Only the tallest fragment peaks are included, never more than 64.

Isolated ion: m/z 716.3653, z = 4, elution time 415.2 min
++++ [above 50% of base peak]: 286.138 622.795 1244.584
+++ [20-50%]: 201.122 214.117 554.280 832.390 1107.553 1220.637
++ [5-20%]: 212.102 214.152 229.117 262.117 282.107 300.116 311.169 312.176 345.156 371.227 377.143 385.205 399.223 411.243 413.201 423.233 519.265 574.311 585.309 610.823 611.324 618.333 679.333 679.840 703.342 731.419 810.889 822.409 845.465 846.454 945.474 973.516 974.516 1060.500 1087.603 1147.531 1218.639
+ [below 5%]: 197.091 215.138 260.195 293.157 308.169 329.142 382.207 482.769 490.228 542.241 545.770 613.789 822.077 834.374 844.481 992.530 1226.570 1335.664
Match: GLDIPNVAHVINFDLPSDIEEYVHR (firm)
Modified residues: none
Elemental formula: C129H196N34O40
Calculated monoisotopic mass: 2861.4348 Da
Share of listed intensity explained: 70%
Bonds covered: 12 of 24
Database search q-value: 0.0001
Source protein: RNA helicase (TRIADDRAFT_33552, B3SCV4)
Interpreted peaks: 286.138 b3, 1244.584 y10, 622.795 y10²⁺, 201.122 LD-CO internal, 214.117 NV internal, 832.390 y6, 300.116 PSD internal, 371.227 a4, 618.333 PNVAHV internal, 1147.531 y9, 703.342 y5, 312.176 y2, 519.265 PNVAH internal, 945.474 y7, 212.102 PN internal, 574.311 y4, 1060.500 y8, 822.409 y21³⁺ iso1, 411.243 y3, 311.169 PNV internal, 377.143 NFD internal, 229.117 LD internal, 262.117 NF internal, 413.201 DLPS internal, 679.840 y11²⁺ iso1, 282.107 PSD-H2O internal, 679.333 y11²⁺, 399.223 b4, 490.228 INFD internal, 382.207 PNVA internal, 613.789 y10-H2O²⁺, 1335.664 b24-H2O²⁺, 1226.570 y10-H2O, 542.241 PSDIE internal, 822.077 y21³⁺, 308.169 VAH internal

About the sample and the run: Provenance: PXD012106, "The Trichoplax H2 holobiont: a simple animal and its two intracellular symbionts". Derived from Trichoplax sp. H2. The sample: material: whole animals. The proteins were cleaved with trypsin. The spectra come from Q Exactive, and fragmentation was by HCD.